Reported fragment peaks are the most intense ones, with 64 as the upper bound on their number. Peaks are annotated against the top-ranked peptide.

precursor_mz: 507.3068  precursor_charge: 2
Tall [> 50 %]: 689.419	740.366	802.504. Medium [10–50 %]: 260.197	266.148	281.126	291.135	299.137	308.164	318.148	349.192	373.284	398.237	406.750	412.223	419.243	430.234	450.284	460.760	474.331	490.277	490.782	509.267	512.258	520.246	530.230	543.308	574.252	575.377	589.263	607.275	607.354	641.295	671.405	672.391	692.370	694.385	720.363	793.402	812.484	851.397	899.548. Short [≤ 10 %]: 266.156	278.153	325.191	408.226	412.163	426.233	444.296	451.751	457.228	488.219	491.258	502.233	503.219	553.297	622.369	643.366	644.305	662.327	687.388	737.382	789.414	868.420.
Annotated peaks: y2 +LK 260.197; y3 +L 373.284; y4 +T 474.331; y5 +T 575.377; y6 +N 689.419; y7 +I 802.504; y8 +P 899.548; y8 2+ 450.284; b3 +NPI 325.191; y6-H2O 671.405; y6-NH3 672.391; b3-NH3 308.164; b7-NH3 737.382; int. PINT 426.233; int. INTT 430.234
Candidates, best first:
- NPINTTLLK | 99%
Modified residues: none; Mass error: +7.2 ppm; Protein match: Protein NDRG3 (NDRG3, Q9UGV2); Precursor neutral mass: 1012.599 Da; Cleavage: one end was not made by the enzyme; Order taken from the database: L8-K9

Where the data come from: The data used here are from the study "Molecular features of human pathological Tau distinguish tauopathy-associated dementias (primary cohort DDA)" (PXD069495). In terms of species, the sample is from Homo sapiens. Sample details: material: cerebral cortex; clinical group: Alzheimer disease; extract: sarkosyl-insoluble fraction. The digesting enzyme was trypsin. The peptides were measured on timsTOF Pro.